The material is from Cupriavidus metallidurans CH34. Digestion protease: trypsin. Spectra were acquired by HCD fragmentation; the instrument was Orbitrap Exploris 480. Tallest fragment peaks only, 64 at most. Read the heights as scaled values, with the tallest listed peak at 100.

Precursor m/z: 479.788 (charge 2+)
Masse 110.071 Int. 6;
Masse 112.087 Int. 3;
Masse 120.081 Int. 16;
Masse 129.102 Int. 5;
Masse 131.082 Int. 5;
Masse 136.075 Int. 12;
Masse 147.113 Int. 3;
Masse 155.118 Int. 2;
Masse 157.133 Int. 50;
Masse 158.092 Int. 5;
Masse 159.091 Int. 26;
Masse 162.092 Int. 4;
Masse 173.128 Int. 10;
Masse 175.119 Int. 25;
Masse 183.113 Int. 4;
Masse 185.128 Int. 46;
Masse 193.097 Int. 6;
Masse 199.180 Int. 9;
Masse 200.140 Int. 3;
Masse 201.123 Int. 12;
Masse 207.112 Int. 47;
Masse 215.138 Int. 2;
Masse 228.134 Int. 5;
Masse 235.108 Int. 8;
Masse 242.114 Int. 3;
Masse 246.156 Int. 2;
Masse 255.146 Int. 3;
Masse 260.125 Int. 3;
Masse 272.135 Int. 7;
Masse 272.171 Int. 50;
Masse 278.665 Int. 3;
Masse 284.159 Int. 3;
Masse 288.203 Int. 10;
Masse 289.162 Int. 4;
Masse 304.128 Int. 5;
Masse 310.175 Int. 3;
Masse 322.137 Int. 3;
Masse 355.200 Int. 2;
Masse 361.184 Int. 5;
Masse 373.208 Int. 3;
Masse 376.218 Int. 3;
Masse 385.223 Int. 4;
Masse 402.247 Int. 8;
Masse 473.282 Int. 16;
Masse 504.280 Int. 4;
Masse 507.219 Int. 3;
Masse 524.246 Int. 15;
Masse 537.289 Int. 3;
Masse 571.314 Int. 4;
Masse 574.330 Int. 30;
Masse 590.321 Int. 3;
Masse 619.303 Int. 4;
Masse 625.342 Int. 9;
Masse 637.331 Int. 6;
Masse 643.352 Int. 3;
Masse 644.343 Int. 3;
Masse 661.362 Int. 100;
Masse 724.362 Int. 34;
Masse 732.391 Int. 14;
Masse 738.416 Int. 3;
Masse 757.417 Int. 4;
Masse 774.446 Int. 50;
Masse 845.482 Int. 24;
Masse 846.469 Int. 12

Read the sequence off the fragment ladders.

At charge 2+, a precursor m/z of 479.788 gives a neutral mass of 957.561 Da.

y ladder, read from the C-terminal end, beginning with water plus a proton (19.018):
y1 175.119: +156.101 = R
y2 289.162: +114.043 = N
y3 402.247: +113.085 = L/I
y4 473.282: +71.035 = A
y5 574.330: +101.048 = T
y6 661.362: +87.032 = S
y7 774.446: +113.084 = L/I
y8 845.482: +71.036 = A
Delta (MH+ - last y): 113.09 = L/I

For the matched peptide, LAISTAINR, the calculated mass is 957.561 Da. Note that the steps do not separate L from I.

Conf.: 99%
Fragment annotation: y1 175.119, y2 289.162, y3 402.247, y4 473.282, y5 574.330, y6 661.362, y7 774.446, y8 845.482, b2 185.128, y1-NH3 158.092, y2-NH3 272.135, y3-NH3 385.223, y5-H2O++ 278.665, y6-H2O 643.352, y7-NH3 757.417, a2 157.133, IS-CO internal 173.128, IS-H2O internal 183.113, IN-CO internal 200.140, IS internal 201.123, IN internal 228.134, STA-H2O internal 242.114, STA internal 260.125, AIST internal 373.208, immonium R-NH3 112.087
Probably mixed in: SFSLYGER, charge 2, m/z 479.73; its peaks: b2 235.108, b3 322.137, y3 361.184, y4 524.246, y5 637.331, y6 724.362